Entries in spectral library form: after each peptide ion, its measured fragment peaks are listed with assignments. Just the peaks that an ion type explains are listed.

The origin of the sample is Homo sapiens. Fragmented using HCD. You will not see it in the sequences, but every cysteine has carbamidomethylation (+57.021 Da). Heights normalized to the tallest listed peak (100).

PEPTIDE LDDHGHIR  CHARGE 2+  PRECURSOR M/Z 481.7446
110.072 55 Imm-H
158.093 6 y1-NH3
175.119 67 y1
195.089 6 internal HG
201.124 24 a2
225.099 9 internal DH-CO
253.094 12 internal DH
288.205 11 y2
308.173 7 internal GHI
310.175 100 y5++
358.686 14 y6-H2O++
367.689 59 y6++
416.196 10 y7-H2O++
425.203 50 y7++
425.261 24 y3
465.258 15 y4-NH3
472.740 32 precursor-H2O++
619.343 74 y5
675.280 8 b6
734.371 28 y6
849.400 42 y7
Match confidence: 0.99

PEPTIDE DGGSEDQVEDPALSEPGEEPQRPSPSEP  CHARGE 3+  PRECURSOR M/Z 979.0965
102.055 27 Imm-E
116.071 81 y1
155.081 20 internal PG
169.097 17 internal PA
185.127 13 internal AL
187.071 16 internal GE
189.087 15 internal SE-CO
199.071 18 internal SE-H2O
201.123 17 internal LS
213.086 13 internal DP
217.082 37 internal SE
227.102 38 y2-H2O
244.092 18 internal DQ
245.077 24 internal ED
259.093 12 internal EE
282.179 12 internal PAL
284.124 52 internal DPA
314.135 23 y3-H2O
316.112 12 internal GEE
332.108 42 internal SED
413.167 56 internal EDPA
428.139 13 b5-H2O
429.197 21 y4
561.177 11 b6
646.298 37 y12-H2O++
671.222 17 b7-H2O
689.231 19 b7
703.831 43 y13++
769.385 18 y7
788.305 39 b8
879.433 37 y8-H2O
917.342 18 b9
994.494 94 y9
1032.372 34 b10
1123.535 27 y10
1200.466 28 b12
1291.591 38 y12-H2O
1309.601 20 y12
1406.652 100 y13
Match confidence: 0.99